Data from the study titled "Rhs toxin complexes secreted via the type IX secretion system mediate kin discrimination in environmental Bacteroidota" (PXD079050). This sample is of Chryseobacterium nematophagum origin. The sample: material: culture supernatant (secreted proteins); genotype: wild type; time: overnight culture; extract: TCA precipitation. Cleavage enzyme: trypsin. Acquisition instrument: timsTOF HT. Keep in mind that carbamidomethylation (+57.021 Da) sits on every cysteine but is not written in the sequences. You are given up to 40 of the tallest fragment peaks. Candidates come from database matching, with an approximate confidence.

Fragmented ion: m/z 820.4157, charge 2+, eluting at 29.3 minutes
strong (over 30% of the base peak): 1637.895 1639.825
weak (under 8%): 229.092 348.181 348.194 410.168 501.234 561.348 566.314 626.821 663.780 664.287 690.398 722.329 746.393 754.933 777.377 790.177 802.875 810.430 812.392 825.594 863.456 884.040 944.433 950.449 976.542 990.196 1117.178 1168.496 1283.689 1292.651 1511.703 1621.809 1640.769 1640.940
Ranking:
1) KNEEYISSEVLSNK	90%
Precursor mass error: +4.1 ppm; Share of listed intensity explained: 58%; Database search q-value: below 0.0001; Species: Chryseobacterium nematophagum; Measured neutral mass: 1638.817 Da; Order not fixed by the main ion series: N2-E4, S7-L11, S12-K14
What each peak is:
- 348.194: y3+
- 501.234: b4+
- 664.287: b5+
- 777.377: b6+
- 863.456: y8+
- 976.542: y9+
- 1292.651: b11+
- 1511.703: y13+
- 1639.825: parent+